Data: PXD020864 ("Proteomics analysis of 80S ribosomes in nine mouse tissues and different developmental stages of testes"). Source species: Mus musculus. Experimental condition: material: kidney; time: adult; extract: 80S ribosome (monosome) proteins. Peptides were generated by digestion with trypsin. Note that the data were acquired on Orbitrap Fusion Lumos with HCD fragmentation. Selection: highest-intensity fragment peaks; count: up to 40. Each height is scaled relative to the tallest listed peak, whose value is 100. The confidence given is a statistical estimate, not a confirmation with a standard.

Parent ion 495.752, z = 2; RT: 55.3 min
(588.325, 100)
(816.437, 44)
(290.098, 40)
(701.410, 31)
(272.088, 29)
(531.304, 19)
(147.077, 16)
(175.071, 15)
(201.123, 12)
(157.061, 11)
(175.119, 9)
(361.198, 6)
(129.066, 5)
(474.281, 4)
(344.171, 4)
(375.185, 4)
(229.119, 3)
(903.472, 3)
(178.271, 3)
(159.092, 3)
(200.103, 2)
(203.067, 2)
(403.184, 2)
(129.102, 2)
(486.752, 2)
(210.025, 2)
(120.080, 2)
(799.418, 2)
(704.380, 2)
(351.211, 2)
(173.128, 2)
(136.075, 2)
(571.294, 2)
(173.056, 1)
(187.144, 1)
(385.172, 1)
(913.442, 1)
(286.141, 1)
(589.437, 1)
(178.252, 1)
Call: SSDLGGLWR
Confidence in the match: confident
Elemental formula: C43H67N13O14
Neutral mass: 989.489 Da
Order not shown by the fragments: none
Assigned peaks: y1 (175.12) | y2 (361.20) | y3 (474.28) | y4 (531.30) | y5 (588.33) | y6 (701.41) | y6++ (351.21) | y7 (816.44) | y8 (903.47) | b2 (175.07) | b3 (290.10) | b4 (403.18) | y2-NH3 (344.17) | y5-NH3 (571.29) | b2-H2O (157.06) | b3-H2O (272.09) | b4-H2O (385.17) | a2 (147.08) | a4 (375.19) | prec-H2O++ (486.75) | internal DL-CO (201.12) | internal SD (203.07) | internal DL (229.12) | internal DLG (286.14) | W immonium (159.09)